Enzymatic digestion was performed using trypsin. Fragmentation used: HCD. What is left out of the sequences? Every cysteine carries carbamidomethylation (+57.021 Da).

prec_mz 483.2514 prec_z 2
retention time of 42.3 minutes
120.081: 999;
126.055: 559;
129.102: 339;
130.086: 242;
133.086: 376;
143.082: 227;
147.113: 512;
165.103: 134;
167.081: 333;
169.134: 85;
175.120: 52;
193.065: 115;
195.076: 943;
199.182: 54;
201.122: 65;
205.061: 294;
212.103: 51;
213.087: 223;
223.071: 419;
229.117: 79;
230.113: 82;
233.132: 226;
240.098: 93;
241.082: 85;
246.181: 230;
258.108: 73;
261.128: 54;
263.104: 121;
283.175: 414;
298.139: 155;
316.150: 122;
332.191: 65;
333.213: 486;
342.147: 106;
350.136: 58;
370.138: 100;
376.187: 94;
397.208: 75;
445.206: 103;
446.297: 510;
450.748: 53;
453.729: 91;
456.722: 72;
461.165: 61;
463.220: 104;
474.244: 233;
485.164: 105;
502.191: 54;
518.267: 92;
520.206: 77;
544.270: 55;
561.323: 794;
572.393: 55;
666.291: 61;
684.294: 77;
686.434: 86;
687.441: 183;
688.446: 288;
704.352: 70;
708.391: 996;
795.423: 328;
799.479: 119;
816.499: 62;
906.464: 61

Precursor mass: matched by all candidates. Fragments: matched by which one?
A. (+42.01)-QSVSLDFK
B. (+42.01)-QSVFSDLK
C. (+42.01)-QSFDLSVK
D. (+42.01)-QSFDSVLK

Chosen: C ((+42.01)-QSFDLSVK). The b and y ions that match come to 4 for A, 4 for B, 9 for C and 7 for D.

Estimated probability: 99%
Peak identities:
120.081	imm F
129.102	y1-H2O
130.086	y1-NH3
143.082	a1
147.113	y1
201.122	LS internal
229.117	DL internal
230.113	a2
240.098	b2-H2O
241.082	b2-NH3
246.181	y2
258.108	b2
263.104	FD internal
298.139	DLS-H2O internal
316.150	DLS internal
333.213	y3
350.136	SFD internal
376.187	FDL internal
446.297	y4
463.220	SFDL internal
474.244	precursor-H2O++
502.191	b4-H2O
520.206	b4
561.323	y5
708.391	y6
795.423	y7